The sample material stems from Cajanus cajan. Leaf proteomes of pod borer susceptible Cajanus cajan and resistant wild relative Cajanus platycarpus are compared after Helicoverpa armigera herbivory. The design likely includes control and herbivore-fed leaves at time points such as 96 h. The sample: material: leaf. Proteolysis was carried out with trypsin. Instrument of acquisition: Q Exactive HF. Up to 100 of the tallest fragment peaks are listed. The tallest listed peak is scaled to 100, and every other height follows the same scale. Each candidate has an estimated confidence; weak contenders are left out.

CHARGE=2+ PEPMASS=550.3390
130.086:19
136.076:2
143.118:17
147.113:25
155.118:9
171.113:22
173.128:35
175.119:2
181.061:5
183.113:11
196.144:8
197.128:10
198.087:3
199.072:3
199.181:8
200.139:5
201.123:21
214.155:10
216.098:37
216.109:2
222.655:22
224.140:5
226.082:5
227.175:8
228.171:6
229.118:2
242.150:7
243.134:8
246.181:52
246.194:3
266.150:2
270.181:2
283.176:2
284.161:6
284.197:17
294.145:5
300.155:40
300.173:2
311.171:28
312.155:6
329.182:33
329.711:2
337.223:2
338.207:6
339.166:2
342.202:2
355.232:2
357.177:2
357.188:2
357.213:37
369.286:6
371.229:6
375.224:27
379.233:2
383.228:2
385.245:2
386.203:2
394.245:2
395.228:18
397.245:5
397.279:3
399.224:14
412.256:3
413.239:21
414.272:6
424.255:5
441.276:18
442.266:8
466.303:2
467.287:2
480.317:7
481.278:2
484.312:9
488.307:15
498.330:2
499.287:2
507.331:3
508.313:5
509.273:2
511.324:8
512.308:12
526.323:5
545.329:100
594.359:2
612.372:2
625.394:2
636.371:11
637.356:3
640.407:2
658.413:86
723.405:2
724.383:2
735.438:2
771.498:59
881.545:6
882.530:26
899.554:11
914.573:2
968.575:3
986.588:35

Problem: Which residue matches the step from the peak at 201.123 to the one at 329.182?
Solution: For a gap of 128.059, the match is glutamine (Q), with residue mass 128.059.

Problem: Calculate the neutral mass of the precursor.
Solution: Neutral mass = 2 × (m/z − 1.00728) = 1098.663 Da.

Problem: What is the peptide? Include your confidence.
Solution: LSQLLGIEVK (99%)

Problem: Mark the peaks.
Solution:
* 130.086 = y1-NH3
* 143.118 = int LG-CO
* 147.113 = y1
* 171.113 = int LG
* 173.128 = a2
* 183.113 = b2-H2O
* 198.087 = int SQ-H2O
* 199.181 = int LL-CO
* 201.123 = b2
* 214.155 = int QL-CO
* 216.098 = int SQ
* 227.175 = int LL
* 228.171 = y2-H2O
* 229.118 = int EV
* 242.150 = int QL
* 243.134 = int IE
* 246.181 = y2
* 284.197 = int LLG
* 300.155 = int GIE
* 311.171 = b3-H2O
* 312.155 = b3-NH3
* 329.182 = b3
* 329.711 = y6^2+
* 342.202 = int IEV
* 355.232 = int QLL
* 357.213 = y3-H2O
* 375.224 = y3
* 397.279 = int LLGI
* 399.224 = int GIEV
* 412.256 = int QLLG
* 413.239 = int LGIE
* 414.272 = a4
* 424.255 = b4-H2O
* 441.276 = y8-H2O^2+
* 442.266 = b4
* 488.307 = y4
* 545.329 = y5
* 594.359 = b6-H2O
* 612.372 = b6
* 640.407 = y6-H2O
* 658.413 = y6
* 771.498 = y7
* 881.545 = y8-H2O
* 882.530 = y8-NH3
* 899.554 = y8
* 968.575 = y9-H2O
* 986.588 = y9